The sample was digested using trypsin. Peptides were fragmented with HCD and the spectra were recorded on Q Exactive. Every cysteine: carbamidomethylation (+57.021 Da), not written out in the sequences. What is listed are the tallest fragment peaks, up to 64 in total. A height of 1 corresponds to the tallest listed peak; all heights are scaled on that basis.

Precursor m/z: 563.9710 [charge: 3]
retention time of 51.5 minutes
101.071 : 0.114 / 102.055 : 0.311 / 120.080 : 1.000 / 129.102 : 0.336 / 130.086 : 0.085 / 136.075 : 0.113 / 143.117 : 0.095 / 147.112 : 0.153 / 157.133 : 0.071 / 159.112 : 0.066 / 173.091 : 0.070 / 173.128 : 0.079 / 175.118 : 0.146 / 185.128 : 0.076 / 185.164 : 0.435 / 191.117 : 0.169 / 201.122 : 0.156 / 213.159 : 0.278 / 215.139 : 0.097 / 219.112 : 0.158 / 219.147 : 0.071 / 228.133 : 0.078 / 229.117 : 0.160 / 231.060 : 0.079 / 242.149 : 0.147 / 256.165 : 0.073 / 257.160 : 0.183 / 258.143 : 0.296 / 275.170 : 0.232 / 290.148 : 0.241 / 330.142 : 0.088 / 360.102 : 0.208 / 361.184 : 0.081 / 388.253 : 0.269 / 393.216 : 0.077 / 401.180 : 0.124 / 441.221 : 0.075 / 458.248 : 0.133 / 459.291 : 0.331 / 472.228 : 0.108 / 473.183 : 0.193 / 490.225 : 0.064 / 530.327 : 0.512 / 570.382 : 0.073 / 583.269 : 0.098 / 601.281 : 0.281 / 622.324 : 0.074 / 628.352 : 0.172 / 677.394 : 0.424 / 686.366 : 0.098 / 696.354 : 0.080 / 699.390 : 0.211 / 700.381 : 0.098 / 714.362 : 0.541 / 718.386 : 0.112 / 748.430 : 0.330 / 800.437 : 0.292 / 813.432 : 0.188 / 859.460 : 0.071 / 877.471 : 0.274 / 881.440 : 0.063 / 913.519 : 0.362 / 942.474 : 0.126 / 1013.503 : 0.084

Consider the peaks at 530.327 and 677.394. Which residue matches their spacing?
Subtraction gives 147.067, which matches the residue mass of phenylalanine (F) (147.068).

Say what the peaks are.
{"147.112": "y1 +K", "275.170": "y2 +Q", "388.253": "y3 +L", "459.291": "y4 +A", "530.327": "y5 +A", "677.394": "y6 +F", "748.430": "y7 +A", "877.471": "y8 +E", "601.281": "b5", "714.362": "b6 +L", "813.432": "b7 +V", "942.474": "b8 +E", "1013.503": "b9 +A", "129.102": "y1-18", "130.086": "y1-17", "257.160": "y2-18", "258.143": "y2-17", "859.460": "y8-18", "583.269": "b5-18", "696.354": "b6-18", "686.366": "a6", "157.133": "int(AL-28)", "185.128": "int(AL)", "185.164": "int(LV-28)", "191.117": "int(AF-28)", "201.122": "int(VE-28)", "213.159": "int(LV)", "219.112": "int(AF)", "229.117": "int(VE)", "231.060": "int(DD)", "242.149": "int(LQ)", "256.165": "int(AAL)", "290.148": "int(AFA)", "360.102": "int(DDE)", "361.184": "int(AFAA)", "473.183": "int(DDEL)", "101.071": "Q immonium", "102.055": "E immonium", "120.080": "F immonium"}

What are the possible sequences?
LKDDELVEAFAALQK - very high

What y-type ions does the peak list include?
y1, y2, y3, y4, y5, y6, y7 and y8.

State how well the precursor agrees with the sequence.
That is an error of -4.3 ppm, since the calculated m/z is 563.9734.

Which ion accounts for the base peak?
m/z 120.080: F immonium, the immonium ion of phenylalanine.

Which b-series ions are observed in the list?
b5, b6, b7, b8 and b9.